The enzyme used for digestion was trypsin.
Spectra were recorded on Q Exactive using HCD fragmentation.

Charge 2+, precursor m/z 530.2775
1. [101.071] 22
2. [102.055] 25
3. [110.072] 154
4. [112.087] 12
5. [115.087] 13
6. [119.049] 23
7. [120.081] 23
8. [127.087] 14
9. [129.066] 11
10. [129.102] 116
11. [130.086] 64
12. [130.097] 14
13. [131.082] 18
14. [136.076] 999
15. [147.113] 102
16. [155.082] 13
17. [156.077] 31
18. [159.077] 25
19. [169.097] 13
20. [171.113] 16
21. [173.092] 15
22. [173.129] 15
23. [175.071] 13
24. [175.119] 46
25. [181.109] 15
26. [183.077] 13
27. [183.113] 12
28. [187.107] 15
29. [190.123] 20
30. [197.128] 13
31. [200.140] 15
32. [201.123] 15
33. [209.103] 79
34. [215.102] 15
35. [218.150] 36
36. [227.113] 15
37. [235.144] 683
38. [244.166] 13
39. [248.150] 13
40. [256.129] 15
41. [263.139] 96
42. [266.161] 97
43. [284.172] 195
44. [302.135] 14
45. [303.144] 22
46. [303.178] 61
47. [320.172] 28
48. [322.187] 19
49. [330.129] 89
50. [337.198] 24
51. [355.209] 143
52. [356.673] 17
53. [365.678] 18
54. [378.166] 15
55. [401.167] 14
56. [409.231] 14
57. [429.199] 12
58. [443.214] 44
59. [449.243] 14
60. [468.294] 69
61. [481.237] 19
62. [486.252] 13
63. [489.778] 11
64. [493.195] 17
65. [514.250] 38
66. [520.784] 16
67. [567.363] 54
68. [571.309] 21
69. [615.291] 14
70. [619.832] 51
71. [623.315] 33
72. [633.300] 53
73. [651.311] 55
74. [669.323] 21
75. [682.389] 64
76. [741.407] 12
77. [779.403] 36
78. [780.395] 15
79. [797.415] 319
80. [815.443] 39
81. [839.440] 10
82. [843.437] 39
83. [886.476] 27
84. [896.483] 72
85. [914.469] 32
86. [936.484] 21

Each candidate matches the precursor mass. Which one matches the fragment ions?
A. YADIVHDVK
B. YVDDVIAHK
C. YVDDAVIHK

B
Looking at matched b and y ions, we get 2 for A, 11 for B and 9 for C.

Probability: 0.99
Fragment ions:
mz,ion
110.072,imm. H
129.102,y1-18
130.086,y1-17
136.076,imm. Y
147.113,y1
181.109,internal AH-28
187.107,internal VD-28
209.103,internal AH
215.102,internal VD
235.144,a2
263.139,b2
266.161,y2-18
284.172,y2
322.187,internal IAH
330.129,internal VDD
337.198,y3-18
355.209,y3
378.166,b3
429.199,internal VDDV
443.214,internal DDVI
468.294,y4
493.195,b4
567.363,y5
682.389,y6
779.403,y7-18
780.395,y7-17
797.415,y7
896.483,y8